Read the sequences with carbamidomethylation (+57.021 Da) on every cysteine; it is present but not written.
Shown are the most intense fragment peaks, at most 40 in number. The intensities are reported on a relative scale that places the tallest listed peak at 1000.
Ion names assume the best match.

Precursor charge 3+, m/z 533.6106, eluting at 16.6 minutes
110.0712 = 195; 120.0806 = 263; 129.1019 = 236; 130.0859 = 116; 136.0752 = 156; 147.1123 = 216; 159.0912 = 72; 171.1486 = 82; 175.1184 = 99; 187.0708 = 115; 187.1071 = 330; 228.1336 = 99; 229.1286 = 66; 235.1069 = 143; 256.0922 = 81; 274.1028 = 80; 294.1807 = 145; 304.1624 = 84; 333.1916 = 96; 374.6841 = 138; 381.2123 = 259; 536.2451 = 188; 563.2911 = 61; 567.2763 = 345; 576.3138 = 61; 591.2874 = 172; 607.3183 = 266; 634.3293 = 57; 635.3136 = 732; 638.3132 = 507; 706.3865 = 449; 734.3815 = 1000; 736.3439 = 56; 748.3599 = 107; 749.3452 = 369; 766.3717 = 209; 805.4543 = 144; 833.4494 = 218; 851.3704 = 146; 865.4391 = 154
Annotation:
147.11: y1
294.18: y2
381.21: y3
567.28: y5
638.31: y6
766.37: y7
865.44: y8
536.25: b4
635.31: b5
734.38: b6
833.45: b7
129.10: y1-H2O
130.09: y1-NH3
748.36: y7-H2O
749.35: y7-NH3
374.68: y7-H2O++
607.32: a5
706.39: a6
805.45: a7
187.07: int(GE)
228.13: int(VQ)
235.11: int(SF)
256.09: int(GES-H2O)
274.10: int(GES)
120.08: immonium F
136.08: immonium Y
Ranked matches:
1. YRDTVVVQAGESFK, high, 99%
Mods: none; Explained intensity: 81%; Organism: Mus musculus

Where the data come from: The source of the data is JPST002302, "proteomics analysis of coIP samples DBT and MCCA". The material is from Mus musculus. Co-immunoprecipitation proteomics from mouse hearts to examine interaction partners of BCKDH complex component DBT and of MCCA in wild type versus mitolnc-deficient mice. Specific antibody pull-downs are compared with IgG control pull-downs, with three biological replicates per group, each analysed as several runs. Heart lysates in RIPA buffer immunoprecipitated with anti-DBT, anti-MCCA or IgG on protein G beads; tryptic peptides analysed label-free by nanoLC C18 on Q Exactive HF, positive ESI, data-dependent acquisition. Sample conditions: treatment: anti-MCCA antibody pull-down. Digestion was done with trypsin. The fragments were produced by HCD.